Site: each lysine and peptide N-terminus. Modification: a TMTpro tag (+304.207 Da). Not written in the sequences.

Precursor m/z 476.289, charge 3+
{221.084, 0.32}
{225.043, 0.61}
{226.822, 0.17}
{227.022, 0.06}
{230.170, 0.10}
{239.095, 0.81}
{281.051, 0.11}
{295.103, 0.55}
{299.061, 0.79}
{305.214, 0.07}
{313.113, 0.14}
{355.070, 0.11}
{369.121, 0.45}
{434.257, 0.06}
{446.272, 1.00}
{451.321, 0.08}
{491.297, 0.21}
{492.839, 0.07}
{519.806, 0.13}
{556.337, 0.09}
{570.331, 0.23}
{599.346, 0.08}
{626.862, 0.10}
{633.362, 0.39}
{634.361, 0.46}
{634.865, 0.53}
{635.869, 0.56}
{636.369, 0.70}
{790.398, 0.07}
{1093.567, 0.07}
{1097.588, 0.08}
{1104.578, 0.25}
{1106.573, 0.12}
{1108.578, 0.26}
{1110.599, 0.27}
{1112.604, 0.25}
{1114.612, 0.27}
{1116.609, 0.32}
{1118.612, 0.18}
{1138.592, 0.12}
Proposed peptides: {"EKDGTLR": 0.98}
Mods: only the fixed ones
Formula: C49[13C]14H109N13[15N]4O19
Calculated mass: 1425.8437 Da
Share of listed intensity explained: 15%
Bond coverage: 4 of 6
Protein match: Uncharacterized protein (Bd2386, Q6MKK2)
Stretches of unproven order: K2-D3, L6-R7
Assignments:
m/z 305.21: cleaved tag
m/z 434.26: b(1)
m/z 446.27: y(4)
m/z 491.30: b(3)²⁺
m/z 519.81: b(4)²⁺
m/z 570.33: b(5)²⁺

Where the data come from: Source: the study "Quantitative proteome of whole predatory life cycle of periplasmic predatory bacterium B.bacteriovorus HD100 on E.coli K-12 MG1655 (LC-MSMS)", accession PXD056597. Biological source: Bdellovibrio bacteriovorus HD100. Conditions of this sample: strain: HD100 and K-12 MG1655; material: cell pellet; genotype: wild type; medium: Ca/HEPES buffer. Digestion enzyme: trypsin. The mass spectrometer used for acquisition was Orbitrap Fusion Lumos.